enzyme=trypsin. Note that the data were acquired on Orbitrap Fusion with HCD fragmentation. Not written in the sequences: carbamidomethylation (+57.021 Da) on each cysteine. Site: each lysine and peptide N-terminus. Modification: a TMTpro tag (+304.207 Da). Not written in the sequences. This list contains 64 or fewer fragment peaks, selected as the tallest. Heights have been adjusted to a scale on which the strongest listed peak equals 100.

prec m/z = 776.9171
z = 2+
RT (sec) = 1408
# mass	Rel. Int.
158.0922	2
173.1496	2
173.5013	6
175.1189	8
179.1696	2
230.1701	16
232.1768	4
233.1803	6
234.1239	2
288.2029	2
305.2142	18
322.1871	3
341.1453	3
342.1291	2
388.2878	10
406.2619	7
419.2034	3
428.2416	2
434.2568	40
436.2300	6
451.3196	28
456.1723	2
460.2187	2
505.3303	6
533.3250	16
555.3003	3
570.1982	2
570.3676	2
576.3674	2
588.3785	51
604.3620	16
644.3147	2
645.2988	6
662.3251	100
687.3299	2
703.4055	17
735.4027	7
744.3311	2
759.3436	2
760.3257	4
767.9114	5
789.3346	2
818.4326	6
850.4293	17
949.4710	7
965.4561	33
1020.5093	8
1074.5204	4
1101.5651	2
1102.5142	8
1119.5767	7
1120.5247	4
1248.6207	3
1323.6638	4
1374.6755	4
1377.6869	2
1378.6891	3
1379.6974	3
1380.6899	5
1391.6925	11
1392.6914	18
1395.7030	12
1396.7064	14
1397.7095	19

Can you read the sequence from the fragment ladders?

In neutral form, the 2+ precursor at m/z 776.9171 has a mass of 1551.820 Da.

The y-ion series, read from the C-terminus, with a start of 19.018 (water plus a proton):
y1 451.3196: +432.3018 = K(+304.21)
y2 588.3785: +137.0589 = H
y3 703.4055: +115.0270 = D
y4 818.4326: +115.0271 = D
y5 949.4710: +131.0384 = M
y6 1020.5093: +71.0383 = A
y7 1119.5767: +99.0674 = V
Remaining mass between the last y ion and MH+: 433.25 = E with the terminal +304.21

b series (read from the N-terminus; start 1.007, a proton):
b1 434.2568: +433.2495 = E with the terminal +304.21
b2 533.3250: +99.0682 = V
b3 604.3620: +71.0370 = A
b4 735.4027: +131.0407 = M
b5 850.4293: +115.0266 = D
b6 965.4561: +115.0268 = D
b7 1102.5142: +137.0581 = H
From the end of the b ladder to the whole peptide (MH+, less water): 432.30 = K(+304.21)

The peptide EVAMDDHK is the match, with a theoretical mass of 1551.821 Da.

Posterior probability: 0.99
Peak assignments:
y1 451.3196
y2 588.3785
y3 703.4055
y4 818.4326
y5 949.4710
y6 1020.5093
y7 1119.5767
b1 434.2568
b2 533.3250
b3 604.3620
b4 735.4027
b5 850.4293
b6 965.4561
b7 1102.5142
y2-H2O 570.3676
y7-H2O 1101.5651
a1 406.2619
a2 505.3303
a3 576.3674
a7 1074.5204
p-H2O^2+ 767.9114
cleaved tag 305.2142